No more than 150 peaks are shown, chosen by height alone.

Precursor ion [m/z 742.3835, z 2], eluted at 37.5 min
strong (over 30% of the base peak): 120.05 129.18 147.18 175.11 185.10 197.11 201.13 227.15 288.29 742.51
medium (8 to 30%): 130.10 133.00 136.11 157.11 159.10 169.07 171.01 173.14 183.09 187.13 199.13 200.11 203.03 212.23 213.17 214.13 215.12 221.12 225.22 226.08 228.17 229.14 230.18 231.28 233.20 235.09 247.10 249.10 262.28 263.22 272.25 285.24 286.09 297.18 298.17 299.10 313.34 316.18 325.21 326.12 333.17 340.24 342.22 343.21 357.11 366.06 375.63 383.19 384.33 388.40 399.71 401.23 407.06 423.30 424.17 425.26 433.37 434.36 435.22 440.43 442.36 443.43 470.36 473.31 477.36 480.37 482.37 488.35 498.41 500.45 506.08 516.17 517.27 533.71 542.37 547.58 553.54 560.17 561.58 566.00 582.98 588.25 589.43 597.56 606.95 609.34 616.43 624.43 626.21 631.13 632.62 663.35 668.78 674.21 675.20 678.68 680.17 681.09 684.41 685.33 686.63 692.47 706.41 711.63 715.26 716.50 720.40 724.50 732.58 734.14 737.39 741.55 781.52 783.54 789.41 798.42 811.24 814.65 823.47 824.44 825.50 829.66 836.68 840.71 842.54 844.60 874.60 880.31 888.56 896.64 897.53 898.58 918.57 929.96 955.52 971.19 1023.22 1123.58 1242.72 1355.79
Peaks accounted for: 147.18 y1 +K, 333.17 y2 +W, 480.37 y3 +F, 609.34 y4 +E, 737.39 y5 +Q, 1242.72 y9, 1355.79 y10 +I, 129.18 y1-H2O, 225.22 b2-NH3, 120.05 imm(F), 136.11 imm(Y), 159.10 imm(W)
Call: KIENYVQEFWK (prob. 90%)
PTMs: none
Molecular formula: C71H102N16O19
Calculated mass: 1482.7507 Da
Intensity explained: 12%
Bond coverage: 7 of 10
From protein: Leucine--tRNA ligase (leuS, P57519)
Position in protein: 9-19
Order not fixed by the main ion series: E3-V6

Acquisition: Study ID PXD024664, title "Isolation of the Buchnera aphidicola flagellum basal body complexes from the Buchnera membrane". Organism(s): Buchnera aphidicola str. APS (Acyrthosiphon pisum). Tests a procedure to isolate flagellum basal body complexes from the membrane of the aphid endosymbiont Buchnera aphidicola. Samples were taken at five successive purification steps (lysate, pH 10, first spin, third spin, final pellet) and analysed by proteomics to follow the enrichment of flagellum-related proteins. Recorded for this sample: strain: APS (symbiont of Acyrthosiphon pisum); material: Buchnera cells isolated from pea aphids; host: Acyrthosiphon pisum line LSR1, 4th instar. Proteins were digested with trypsin. The data come from Orbitrap Fusion. MS2 resolution: low (0.5 m/z tolerance).